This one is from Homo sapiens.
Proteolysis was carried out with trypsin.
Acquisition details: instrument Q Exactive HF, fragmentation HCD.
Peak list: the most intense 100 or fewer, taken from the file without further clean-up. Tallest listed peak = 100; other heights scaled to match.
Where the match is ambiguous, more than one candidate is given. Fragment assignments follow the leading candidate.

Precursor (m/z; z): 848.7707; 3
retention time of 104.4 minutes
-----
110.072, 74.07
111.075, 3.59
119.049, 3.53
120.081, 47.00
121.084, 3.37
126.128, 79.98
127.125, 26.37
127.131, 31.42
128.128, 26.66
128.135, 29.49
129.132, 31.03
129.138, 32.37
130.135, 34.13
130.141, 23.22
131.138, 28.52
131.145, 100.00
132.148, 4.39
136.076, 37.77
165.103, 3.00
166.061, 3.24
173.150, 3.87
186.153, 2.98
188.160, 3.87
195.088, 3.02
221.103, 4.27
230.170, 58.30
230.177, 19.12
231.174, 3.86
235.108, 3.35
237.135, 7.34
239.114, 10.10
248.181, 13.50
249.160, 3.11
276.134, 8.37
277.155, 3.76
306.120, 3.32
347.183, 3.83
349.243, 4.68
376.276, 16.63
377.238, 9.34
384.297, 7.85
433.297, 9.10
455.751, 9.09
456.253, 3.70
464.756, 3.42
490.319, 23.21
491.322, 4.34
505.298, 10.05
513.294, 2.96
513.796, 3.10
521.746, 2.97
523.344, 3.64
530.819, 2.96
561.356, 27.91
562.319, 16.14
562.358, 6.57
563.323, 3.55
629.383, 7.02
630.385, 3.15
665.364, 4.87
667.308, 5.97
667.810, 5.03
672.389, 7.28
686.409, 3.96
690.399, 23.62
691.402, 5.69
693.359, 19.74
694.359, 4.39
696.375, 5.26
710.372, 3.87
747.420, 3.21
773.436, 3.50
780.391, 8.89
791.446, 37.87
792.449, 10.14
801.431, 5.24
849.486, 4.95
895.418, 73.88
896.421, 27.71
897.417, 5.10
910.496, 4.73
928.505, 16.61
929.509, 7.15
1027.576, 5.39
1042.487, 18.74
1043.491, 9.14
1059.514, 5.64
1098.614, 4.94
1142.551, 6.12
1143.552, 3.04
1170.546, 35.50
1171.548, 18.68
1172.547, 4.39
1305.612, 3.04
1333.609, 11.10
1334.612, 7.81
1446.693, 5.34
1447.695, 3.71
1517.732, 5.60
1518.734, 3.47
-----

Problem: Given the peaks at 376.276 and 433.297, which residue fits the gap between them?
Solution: Peak-to-peak difference 57.021; matches glycine (G), residue mass 57.021.

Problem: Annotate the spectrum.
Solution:
m/z 376.276: y1+
m/z 433.297: y2+
m/z 490.319: y3+
m/z 561.356: y4+
m/z 690.399: y5+
m/z 791.446: y6+
m/z 928.505: y7+
m/z 464.756: y7++
m/z 1027.576: y8+
m/z 1098.614: y9+
m/z 377.238: b1+
m/z 505.298: b2+
m/z 562.319: b3+
m/z 693.359: b4+
m/z 780.391: b5+
m/z 895.418: b6+
m/z 1042.487: b7+
m/z 1170.546: b8+
m/z 1333.609: b9+
m/z 1446.693: b10+
m/z 1517.732: b11+
m/z 672.389: y5-H2O+
m/z 773.436: y6-H2O+
m/z 910.496: y7-H2O+
m/z 455.751: y7-H2O++
m/z 349.243: a1+
m/z 665.364: a4+
m/z 1142.551: a8+
m/z 1305.612: a9+
m/z 221.103: int HT-H2O
m/z 237.135: int VH
m/z 239.114: int HT
m/z 249.160: int YL-CO
m/z 276.134: int FQ
m/z 277.155: int YL
m/z 110.072: imm. H
m/z 120.081: imm. F
m/z 136.076: imm. Y
m/z 230.170: cleaved tag
m/z 126.128: reporter ion
m/z 127.125: reporter ion
m/z 127.131: reporter ion
m/z 128.128: reporter ion
m/z 128.135: reporter ion
m/z 129.132: reporter ion
m/z 129.138: reporter ion
m/z 130.135: reporter ion
m/z 130.141: reporter ion
m/z 131.138: reporter ion
m/z 131.145: reporter ion
m/z 111.075: imm. H isotope
m/z 121.084: imm. F isotope
m/z 132.148: reporter ion isotope
m/z 231.174: cleaved tag isotope
m/z 456.253: y7-H2O++ isotope
m/z 491.322: y3+ isotope
m/z 562.358: y4+ isotope
m/z 563.323: b3+ isotope
m/z 691.402: y5+ isotope
m/z 694.359: b4+ isotope
m/z 792.449: y6+ isotope
m/z 896.421: b6+ isotope
m/z 897.417: b6+ 2nd isotope
m/z 929.509: y7+ isotope
m/z 1043.491: b7+ isotope
m/z 1143.552: a8+ isotope
m/z 1171.548: b8+ isotope
m/z 1172.547: b8+ 2nd isotope
m/z 1334.612: b9+ isotope
m/z 1447.695: b10+ isotope
m/z 1518.734: b11+ isotope

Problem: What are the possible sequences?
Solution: [+229.1629]-FQGMSDFQYLAVHTEAGGK[+229.1629] (confident)

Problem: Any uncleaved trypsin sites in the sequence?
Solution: No.

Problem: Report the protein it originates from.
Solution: General transcription factor 3C polypeptide 5 (GTF3C5, Q9Y5Q8), residues 123 to 141.

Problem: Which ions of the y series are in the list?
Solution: y1, y2, y3, y4, y5, y6, y7, y8 and y9.

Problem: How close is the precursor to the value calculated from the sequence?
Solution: The deviation from the calculated m/z of 848.7701 is +0.7 ppm.